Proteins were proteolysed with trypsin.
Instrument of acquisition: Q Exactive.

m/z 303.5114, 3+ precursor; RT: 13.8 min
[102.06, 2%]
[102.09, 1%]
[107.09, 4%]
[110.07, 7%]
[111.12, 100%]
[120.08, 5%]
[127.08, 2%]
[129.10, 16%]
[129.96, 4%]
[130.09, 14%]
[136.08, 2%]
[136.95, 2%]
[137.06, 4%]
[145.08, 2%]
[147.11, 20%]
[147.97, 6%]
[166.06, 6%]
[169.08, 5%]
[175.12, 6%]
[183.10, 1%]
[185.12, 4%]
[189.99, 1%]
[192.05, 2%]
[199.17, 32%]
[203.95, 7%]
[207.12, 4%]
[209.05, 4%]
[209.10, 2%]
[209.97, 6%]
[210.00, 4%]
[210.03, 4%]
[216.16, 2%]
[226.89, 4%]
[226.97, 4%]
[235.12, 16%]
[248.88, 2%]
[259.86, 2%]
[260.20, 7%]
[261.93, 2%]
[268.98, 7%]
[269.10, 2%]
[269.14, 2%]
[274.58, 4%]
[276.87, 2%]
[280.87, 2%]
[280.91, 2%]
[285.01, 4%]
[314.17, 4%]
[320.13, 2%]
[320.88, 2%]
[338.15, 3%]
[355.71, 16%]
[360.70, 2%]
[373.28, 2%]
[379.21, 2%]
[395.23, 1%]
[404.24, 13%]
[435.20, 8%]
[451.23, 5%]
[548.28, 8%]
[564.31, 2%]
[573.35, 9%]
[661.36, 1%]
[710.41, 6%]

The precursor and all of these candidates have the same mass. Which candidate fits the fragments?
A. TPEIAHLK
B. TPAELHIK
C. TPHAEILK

Answer: C, TPHAEILK.

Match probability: 99%
Annotation:
102.06,imm E
110.07,imm H
129.10,y1-H2O
130.09,y1-NH3
147.11,y1
260.20,y2
314.17,internal AEI
320.13,internal HAE-H2O
338.15,internal HAE
355.71,y6^2+
373.28,y3
395.23,y7-H2O^2+
404.24,y7^2+
435.20,internal PHAE
451.23,internal HAEI
548.28,internal PHAEI
573.35,y5
661.36,internal PHAEIL
710.41,y6